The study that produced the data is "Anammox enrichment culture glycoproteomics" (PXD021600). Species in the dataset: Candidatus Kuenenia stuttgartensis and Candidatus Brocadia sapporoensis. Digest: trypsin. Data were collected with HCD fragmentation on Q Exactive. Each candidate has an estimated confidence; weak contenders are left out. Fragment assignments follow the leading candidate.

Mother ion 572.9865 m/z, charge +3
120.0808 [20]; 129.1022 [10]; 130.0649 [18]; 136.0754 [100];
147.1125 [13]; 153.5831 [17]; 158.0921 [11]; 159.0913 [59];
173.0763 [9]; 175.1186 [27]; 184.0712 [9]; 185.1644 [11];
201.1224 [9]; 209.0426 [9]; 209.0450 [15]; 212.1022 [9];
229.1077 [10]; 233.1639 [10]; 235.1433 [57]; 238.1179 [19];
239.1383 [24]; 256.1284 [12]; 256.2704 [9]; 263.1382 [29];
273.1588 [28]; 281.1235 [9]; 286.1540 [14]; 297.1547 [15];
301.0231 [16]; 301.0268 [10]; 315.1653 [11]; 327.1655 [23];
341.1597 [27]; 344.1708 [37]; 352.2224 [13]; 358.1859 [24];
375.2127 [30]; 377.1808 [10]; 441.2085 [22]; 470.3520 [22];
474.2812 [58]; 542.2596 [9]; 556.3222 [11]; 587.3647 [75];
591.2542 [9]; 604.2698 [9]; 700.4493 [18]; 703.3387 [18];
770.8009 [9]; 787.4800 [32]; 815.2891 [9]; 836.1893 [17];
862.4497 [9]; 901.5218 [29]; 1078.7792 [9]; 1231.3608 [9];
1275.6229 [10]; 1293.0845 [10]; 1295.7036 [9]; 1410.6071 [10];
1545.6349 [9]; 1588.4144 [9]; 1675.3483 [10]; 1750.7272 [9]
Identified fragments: no assignments
Candidates: no reliable match